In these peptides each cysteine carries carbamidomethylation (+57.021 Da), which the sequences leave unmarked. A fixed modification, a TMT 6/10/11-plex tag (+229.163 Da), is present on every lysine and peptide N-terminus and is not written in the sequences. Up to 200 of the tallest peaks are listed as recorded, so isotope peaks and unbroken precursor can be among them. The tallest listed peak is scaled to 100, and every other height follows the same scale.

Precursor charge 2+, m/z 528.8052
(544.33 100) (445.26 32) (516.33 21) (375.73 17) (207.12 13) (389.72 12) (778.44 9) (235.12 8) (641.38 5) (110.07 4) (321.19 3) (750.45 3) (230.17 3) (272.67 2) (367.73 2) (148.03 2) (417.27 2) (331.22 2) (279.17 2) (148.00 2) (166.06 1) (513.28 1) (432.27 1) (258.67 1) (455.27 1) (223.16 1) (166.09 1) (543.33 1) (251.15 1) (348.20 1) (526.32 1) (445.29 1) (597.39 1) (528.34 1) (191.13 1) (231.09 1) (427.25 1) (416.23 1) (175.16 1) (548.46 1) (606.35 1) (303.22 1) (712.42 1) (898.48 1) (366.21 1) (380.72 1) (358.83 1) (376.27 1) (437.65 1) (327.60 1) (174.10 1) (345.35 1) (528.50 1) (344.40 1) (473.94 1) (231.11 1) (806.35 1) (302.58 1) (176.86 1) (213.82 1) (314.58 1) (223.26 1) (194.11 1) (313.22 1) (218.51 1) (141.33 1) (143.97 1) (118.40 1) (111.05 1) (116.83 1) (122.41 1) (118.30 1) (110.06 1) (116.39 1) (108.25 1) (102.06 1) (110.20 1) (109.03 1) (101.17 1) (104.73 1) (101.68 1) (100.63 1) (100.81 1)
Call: TNVPHIF 95%
Formula: C47[13C]4H78N11[15N]O12
Theoretical neutral mass: 1055.5967 Da
Mass error: -0.8 ppm
Share of listed intensity explained: 80%
Backbone bonds with an ion: 6 of 6
Termini: one end was not made by the enzyme
Order not shown by the fragments: none
Peak assignments:
m/z 166.09: y1 +F
m/z 279.17: y2 +I
m/z 416.23: y3 +H
m/z 513.28: y4 +P
m/z 331.22: b1 +T
m/z 445.26: b2 +N
m/z 544.33: b3 +V
m/z 641.38: b4 +P
m/z 778.44: b5 +H
m/z 389.72: b5²⁺
m/z 427.25: b2-H2O
m/z 526.32: b3-H2O
m/z 380.72: b5-H2O²⁺
m/z 303.22: a1
m/z 417.27: a2
m/z 516.33: a3
m/z 750.45: a5
m/z 207.12: int. PH-CO
m/z 223.16: int. HI-CO
m/z 235.12: int. PH
m/z 251.15: int. HI
m/z 348.20: int. PHI
m/z 110.07: imm H
m/z 230.17: tag ion

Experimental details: enzyme=trypsin. Spectrometer: Orbitrap Fusion Lumos.